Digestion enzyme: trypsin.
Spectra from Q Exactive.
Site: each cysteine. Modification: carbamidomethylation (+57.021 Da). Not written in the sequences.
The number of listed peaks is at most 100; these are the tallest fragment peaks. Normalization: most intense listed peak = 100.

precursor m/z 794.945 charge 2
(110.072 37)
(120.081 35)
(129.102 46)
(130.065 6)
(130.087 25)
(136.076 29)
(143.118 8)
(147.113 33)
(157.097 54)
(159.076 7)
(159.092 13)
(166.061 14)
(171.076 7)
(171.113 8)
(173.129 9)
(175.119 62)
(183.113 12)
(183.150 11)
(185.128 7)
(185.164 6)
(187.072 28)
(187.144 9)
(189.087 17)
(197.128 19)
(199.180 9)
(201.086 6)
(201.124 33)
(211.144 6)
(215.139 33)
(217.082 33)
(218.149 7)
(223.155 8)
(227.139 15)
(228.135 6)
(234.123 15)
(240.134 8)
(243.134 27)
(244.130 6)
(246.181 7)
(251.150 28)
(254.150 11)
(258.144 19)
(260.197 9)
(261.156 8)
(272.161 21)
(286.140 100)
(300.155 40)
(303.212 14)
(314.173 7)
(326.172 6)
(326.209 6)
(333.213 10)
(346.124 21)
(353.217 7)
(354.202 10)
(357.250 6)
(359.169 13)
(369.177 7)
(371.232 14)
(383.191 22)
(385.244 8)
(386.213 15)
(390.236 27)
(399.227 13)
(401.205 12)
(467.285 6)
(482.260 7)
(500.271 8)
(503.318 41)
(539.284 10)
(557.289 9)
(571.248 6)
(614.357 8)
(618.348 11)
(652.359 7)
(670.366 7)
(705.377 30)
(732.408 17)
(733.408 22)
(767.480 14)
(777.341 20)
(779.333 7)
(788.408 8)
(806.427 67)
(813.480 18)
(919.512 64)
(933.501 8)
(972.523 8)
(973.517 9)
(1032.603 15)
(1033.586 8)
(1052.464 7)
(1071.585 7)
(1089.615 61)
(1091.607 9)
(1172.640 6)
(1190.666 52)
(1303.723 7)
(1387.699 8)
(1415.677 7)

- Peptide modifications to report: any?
  Negative.

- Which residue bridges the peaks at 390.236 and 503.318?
  Gap: 113.082 | Match: leucine or isoleucine (L/I) | Residue mass: 113.084

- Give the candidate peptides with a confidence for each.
  - VGELTGLLTSDLGSVK (99%)

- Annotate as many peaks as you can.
  - y1, 147.11
- y2, 246.18
- y3, 333.21
- y4, 390.24
- y5, 503.32
- y6, 618.35
- y7, 705.38
- y8, 806.43
- y9, 919.51
- y10, 1032.60
- y11, 1089.62
- y12, 1190.67
- b2, 157.10
- b3, 286.14
- b4, 399.23
- b5, 500.27
- b6, 557.29
- y1-NH3, 130.09
- y8-H2O, 788.41
- y12-H2O, 1172.64
- b5-H2O, 482.26
- b6-H2O, 539.28
- b7-H2O, 652.36
- a2, 129.10
- a3, 258.14
- a4, 371.23
- int(GL-CO), 143.12
- int(TG), 159.08
- int(TS-H2O), 171.08
- int(GL), 171.11
- int(GE), 187.07
- int(LT-CO), 187.14
- int(TS), 189.09
- int(LT-H2O), 197.13
- int(LT), 215.14
- int(EL), 243.13
- int(GSV), 244.13
- int(LTG-H2O), 254.15
- int(LTG), 272.16
- int(GEL), 300.16
- int(LTGL), 385.24
- int(GELT), 401.21

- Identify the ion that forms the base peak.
  The ion b3 gives the peak at m/z 286.140; it corresponds to the first 3 residues (VGE), charge 1+.